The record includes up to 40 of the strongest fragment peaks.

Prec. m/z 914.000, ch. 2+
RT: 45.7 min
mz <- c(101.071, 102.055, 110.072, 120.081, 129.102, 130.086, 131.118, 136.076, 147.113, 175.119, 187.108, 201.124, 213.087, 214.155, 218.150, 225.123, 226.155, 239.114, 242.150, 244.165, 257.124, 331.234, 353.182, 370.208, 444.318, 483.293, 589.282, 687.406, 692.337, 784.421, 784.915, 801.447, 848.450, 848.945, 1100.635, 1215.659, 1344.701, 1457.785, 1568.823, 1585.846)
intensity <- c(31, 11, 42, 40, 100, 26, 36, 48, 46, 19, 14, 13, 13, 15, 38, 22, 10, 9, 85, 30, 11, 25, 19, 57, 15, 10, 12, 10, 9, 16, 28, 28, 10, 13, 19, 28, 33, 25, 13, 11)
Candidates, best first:
1. LQQLEDK(+58.01)LNNELLAK 0.75
Neutral mass: 1825.985 Da
Identified fragments: 101.071 -> imm. Q | 102.055 -> imm. E | 129.102 -> y1-18 | 130.086 -> y1-17 | 147.113 -> y1 | 201.124 -> y2-17 | 214.155 -> a2 | 218.150 -> y2 | 225.123 -> b2-17 | 242.150 -> b2 | 257.124 -> int. QQ | 331.234 -> y3 | 353.182 -> b3-17 | 370.208 -> b3 | 444.318 -> y4 | 483.293 -> b4 | 687.406 -> y6 | 692.337 -> b11^2 | 784.421 -> y7-17 | 784.915 -> y13-17^2 | 801.447 -> y7 | 848.450 -> y14-18^2 | 848.945 -> y14-17^2 | 1100.635 -> y9 | 1215.659 -> y10 | 1344.701 -> y11 | 1457.785 -> y12 | 1568.823 -> y13-17 | 1585.846 -> y13

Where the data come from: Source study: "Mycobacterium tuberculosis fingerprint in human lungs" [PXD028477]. Species in the dataset: Homo sapiens and Mycobacterium tuberculosis H37Rv. Proof-of-concept study testing whether pulmonary tuberculosis can be diagnosed from exhaled breath condensate (EBC) by detecting Mycobacterium tuberculosis lipids, lipoarabinomannan and proteins. Label-free proteomics compared individual EBCs from smear-positive adult TB patients and culture- or smear-positive children with healthy adults, healthy children and adults with bacterial pneumonia, and followed some children during anti-TB treatment. Sample details: material: exhaled breath condensate; extract: total protein, trypsin digest. Digested with trypsin. Analysis was carried out on Q Exactive HF-X.